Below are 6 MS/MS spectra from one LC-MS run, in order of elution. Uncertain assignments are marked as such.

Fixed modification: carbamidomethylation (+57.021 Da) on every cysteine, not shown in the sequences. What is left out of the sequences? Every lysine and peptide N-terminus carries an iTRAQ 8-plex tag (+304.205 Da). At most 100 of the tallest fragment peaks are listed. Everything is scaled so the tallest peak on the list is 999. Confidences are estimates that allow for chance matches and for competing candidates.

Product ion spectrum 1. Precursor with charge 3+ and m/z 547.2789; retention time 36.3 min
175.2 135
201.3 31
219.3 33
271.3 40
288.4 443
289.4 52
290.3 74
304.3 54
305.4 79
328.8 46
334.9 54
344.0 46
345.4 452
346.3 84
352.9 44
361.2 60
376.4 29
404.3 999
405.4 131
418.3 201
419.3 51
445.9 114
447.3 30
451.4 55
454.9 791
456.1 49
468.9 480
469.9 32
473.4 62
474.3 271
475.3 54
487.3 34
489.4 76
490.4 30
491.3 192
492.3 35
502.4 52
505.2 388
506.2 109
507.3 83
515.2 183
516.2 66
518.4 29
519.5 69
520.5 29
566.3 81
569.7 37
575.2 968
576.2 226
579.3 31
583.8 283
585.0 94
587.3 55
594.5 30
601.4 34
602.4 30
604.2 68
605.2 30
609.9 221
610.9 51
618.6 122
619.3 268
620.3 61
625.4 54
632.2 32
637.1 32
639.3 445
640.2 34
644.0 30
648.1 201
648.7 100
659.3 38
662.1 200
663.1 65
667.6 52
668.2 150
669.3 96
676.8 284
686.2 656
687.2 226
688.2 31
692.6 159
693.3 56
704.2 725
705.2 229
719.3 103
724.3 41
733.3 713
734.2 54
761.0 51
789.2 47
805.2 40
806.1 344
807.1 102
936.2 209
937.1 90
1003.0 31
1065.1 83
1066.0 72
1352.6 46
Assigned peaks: y1 +R = 175.2 | y3 +GI = 345.4 | y4 +E = 474.3 | y6 +ET = 704.2 | y6(2+) = 352.9 | y12(2+) = 618.6 | b1 +V = 404.3 | b2 +S = 491.3 | b4 +GA = 619.3 | b7(2+) +D(-h2o)GY = 468.9 | b9(2+) +ET = 583.8 | b10(2+) +E = 648.7 | b11 +G = 1352.6 | b11(2+) = 676.8 | b12(2+) +I = 733.3 | y11-H2O(2+) = 566.3 | y12-H2O(2+) = 609.9 | b4-H2O = 601.4 | b10-H2O(2+) = 639.3 | a1 = 376.4 | y2 or y5(2+) = 288.4 | y5 or y11(2+) = 575.2 | b1 M+1 = 405.4 | y4 M+1 = 475.3 | b2 M+1 = 492.3 | b4 M+1 = 620.3 | y6 M+1 = 705.2
Sequence: VSGAD(-h2o)GYETEGIR
Est. probability: 0.65
Close rivals: VSGADGYE(-h2o)TEGIR, 0.10

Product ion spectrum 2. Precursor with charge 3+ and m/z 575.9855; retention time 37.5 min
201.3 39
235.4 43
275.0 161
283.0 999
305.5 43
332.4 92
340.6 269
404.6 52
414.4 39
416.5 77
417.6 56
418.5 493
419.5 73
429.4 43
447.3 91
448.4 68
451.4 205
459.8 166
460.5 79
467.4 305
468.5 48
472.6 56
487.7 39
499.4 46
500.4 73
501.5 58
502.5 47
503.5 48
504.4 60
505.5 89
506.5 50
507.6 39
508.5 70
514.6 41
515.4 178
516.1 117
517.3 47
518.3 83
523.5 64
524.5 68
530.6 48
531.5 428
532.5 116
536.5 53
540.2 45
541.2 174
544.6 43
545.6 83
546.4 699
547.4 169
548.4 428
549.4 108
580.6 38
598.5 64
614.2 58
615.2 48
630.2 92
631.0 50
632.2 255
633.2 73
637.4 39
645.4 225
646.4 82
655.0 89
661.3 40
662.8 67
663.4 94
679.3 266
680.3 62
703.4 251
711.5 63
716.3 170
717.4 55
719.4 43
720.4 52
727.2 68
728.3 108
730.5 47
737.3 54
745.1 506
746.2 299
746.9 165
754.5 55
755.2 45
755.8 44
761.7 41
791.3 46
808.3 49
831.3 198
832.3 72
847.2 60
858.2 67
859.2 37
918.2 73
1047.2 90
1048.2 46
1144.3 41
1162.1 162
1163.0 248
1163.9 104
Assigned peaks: y1 +K = 451.4 | y2(2+) +P(ox) = 283.0 | y3 +D = 679.3 | y7(2+) = 541.2 | y8(2+) +N = 598.5 | y9(2+) +I = 655.0 | b1 +I = 418.5 | b2 +I = 531.5 | b3 +N = 645.4 | b4 +A = 716.3 | b5 +D = 831.3 | b6(2+) +S = 459.8 | y2-H2O = 546.4 | y3-H2O = 661.3 | b7-H2O(2+) = 515.4 | a2 = 503.5 | b1 M+1 = 419.5 | b2 M+1 = 532.5 | y2-H2O M+1 = 547.4 | b3 M+1 = 646.4 | y3 M+1 = 680.3 | b4 M+1 = 717.4 | b5 M+1 = 832.3
Sequence: IINADSEDP(ox)K
Est. probability: 0.65
Close rivals: none

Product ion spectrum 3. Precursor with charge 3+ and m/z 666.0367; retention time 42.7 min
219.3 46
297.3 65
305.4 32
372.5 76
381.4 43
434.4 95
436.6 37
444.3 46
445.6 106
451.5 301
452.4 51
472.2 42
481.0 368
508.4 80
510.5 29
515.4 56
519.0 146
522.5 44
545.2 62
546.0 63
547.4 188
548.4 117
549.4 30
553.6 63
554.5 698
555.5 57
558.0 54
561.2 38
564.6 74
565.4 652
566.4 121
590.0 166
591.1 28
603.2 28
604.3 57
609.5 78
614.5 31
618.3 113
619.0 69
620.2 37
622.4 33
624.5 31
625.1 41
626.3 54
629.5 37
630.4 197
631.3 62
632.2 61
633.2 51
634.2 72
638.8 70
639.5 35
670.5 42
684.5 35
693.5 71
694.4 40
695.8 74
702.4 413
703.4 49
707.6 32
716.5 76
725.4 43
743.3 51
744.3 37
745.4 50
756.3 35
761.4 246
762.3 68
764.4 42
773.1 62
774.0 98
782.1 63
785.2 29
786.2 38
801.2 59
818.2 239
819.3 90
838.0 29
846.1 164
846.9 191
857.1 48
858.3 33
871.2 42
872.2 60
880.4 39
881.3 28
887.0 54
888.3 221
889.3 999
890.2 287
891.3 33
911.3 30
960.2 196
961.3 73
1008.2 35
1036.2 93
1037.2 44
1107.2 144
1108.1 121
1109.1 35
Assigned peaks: y1 +K = 451.5 | y2 +N = 565.4 | y5 +D(-h2o)GV = 818.2 | y7 +M(ox)A = 1036.2 | y9(2+) +QA = 618.3 | b4 = 761.4 | b6 +QA = 960.2 | b6(2+) = 481.0 | b8(2+) +M(ox)A = 590.0 | y6(2+) or b5(2+) = 445.6 | y7(2+) or a2 = 519.0 | b7(2+) or y8(2+) = 554.5 | y6 or b5 = 889.3 | y8 or b7 = 1107.2 | y1 M+1 = 452.4 | y2 M+1 = 566.4 | b4 M+1 = 762.3 | y5 M+1 = 819.3 | b6 M+1 = 961.3 | y7 M+1 = 1037.2
Sequence: ELTLQAM(ox)AD(-h2o)GVNK
Est. probability: 0.75
Close rivals: none

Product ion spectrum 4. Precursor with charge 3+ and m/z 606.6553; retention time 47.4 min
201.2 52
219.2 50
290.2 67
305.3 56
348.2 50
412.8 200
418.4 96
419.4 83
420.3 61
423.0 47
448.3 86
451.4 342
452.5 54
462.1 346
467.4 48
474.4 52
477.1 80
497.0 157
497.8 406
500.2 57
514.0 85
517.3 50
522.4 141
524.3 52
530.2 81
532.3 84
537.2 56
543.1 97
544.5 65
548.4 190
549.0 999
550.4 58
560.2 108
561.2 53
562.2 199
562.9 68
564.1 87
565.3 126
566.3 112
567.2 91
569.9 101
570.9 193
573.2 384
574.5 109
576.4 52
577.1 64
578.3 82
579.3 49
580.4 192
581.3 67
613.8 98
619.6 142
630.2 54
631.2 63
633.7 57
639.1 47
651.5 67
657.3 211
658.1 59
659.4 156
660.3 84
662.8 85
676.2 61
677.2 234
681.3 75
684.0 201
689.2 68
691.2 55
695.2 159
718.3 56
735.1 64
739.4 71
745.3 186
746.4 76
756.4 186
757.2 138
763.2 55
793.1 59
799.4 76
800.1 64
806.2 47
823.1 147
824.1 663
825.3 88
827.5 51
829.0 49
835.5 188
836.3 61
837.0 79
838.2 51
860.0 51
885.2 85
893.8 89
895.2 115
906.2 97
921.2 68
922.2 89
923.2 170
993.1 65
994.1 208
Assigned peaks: y1 +K = 451.4 | y3 +D(-h2o)E = 677.2 | y5 +AF = 895.2 | y5(2+) = 448.3 | b3 +NFE = 695.2 | b5 +EV = 923.2 | b5(2+) = 462.1 | b8(2+) +AFD(-h2o) = 619.6 | b2-NH3 = 549.0 | y4(2+) or b4(2+) = 412.8 | y6(2+) or b6(2+) = 497.8 | y4 or b4 = 824.1 | b6 or y6 = 994.1 | y1 M+1 = 452.5
Sequence: NFEEVAFD(-h2o)EK
Est. probability: 0.75
Close rivals: NFEEVAFDE(-h2o)K, 0.15

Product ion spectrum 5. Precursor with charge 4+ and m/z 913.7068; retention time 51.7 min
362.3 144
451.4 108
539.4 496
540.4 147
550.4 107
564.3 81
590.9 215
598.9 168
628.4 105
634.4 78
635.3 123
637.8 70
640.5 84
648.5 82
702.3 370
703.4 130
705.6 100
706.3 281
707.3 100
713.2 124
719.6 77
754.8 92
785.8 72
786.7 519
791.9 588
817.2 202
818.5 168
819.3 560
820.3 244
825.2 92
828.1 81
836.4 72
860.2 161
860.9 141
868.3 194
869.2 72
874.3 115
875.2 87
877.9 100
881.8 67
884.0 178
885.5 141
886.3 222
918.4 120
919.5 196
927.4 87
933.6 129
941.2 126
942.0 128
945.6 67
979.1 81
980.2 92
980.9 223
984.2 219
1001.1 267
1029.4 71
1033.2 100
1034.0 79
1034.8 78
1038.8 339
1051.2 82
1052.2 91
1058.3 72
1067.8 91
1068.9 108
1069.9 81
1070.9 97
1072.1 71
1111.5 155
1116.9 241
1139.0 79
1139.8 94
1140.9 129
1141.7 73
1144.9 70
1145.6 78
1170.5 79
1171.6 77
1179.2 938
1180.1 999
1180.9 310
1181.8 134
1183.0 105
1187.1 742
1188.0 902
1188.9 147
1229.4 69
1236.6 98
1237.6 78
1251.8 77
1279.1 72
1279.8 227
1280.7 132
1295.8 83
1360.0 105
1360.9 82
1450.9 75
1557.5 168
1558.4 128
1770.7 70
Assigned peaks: y5 = 539.4 | y6 +Y = 702.3 | y7 +D = 817.2 | y11(2+) = 634.4 | y15 = 1770.7 | y18(2+) +PGK = 1179.2 | y18(3+) = 786.7 | b3 +SGD = 564.3 | b4 +A = 635.3 | b5 +A = 706.3 | b6 +I = 819.3 | b7 +V = 918.4 | b10 +DM(diox)V = 1295.8 | b23(2+) = 1557.5 | y8-H2O or y15(2+) = 886.3 | y5 M+1 = 540.4 | y6 M+1 = 703.4 | b5 M+1 = 707.3 | b6 M+1 = 820.3
Sequence: SGDAAIVDM(diox)VPGKPM(ox)CVESFSDYPPLGR
Est. probability: 0.55
Close rivals: SGDAAIVDM(diox)VP(ox)GKPMCVESFSDYPPLGR, 0.20; SGDAAIVDM(diox)VPGKP(ox)MCVESFSDYPPLGR, 0.10

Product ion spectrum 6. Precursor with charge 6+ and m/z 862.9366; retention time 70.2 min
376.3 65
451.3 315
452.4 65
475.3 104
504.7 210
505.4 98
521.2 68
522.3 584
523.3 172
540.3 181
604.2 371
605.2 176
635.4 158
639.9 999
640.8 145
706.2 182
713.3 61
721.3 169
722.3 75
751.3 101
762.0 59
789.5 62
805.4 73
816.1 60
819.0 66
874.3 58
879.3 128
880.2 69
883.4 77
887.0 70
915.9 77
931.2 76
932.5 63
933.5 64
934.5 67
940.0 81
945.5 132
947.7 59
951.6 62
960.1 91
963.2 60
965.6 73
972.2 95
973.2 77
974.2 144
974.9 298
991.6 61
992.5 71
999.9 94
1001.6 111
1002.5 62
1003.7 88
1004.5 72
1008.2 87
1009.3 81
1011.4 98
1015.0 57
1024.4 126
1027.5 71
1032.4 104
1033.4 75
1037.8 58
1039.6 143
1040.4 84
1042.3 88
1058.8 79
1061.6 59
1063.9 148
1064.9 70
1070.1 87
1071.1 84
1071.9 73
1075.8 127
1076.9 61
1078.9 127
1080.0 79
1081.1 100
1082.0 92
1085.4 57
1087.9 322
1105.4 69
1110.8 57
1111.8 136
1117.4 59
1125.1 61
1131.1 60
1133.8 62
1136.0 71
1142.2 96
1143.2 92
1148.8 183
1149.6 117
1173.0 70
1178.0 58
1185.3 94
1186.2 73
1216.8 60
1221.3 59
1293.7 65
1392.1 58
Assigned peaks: y1 +K = 451.3 | y2 +A = 522.3 | y3 +I = 635.4 | y4 +A = 706.2 | y22(3+) = 1039.6 | b2 +AV = 475.3 | b3 +E = 604.2 | b4 +F = 751.3 | b5 +Q = 879.3 | b9(2+) = 639.9 | y1 M+1 = 452.4 | y2 M+1 = 523.3 | b3 M+1 = 605.2 | b5 M+1 = 880.2
Sequence: AVEFQEAQAYADDNSLLFM(ox)ETSAKTAMNVNEIFM(diox)AIAK
Est. probability: 0.15
Close rivals: AVEFQEAQAYADDNSLLFMETSAKTAM(diox)NVNEIFM(ox)AIAK, 0.10; AVEFQEAQAYADDNSLLFM(ox)ETSAKTAM(diox)NVNEIFMAIAK, 0.10

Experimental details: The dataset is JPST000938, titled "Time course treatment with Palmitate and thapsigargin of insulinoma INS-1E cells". In terms of species, the sample is from Rattus rattus. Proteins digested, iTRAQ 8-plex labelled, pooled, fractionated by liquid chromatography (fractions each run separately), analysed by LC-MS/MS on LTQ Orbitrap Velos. Conditions of this sample: material: INS-1E insulinoma cells; strain: INS-1E. Digested with trypsin. Fragment spectra were generated by CID and measured on LTQ Orbitrap Velos. The fragment scans are low resolution (about ±0.5 m/z).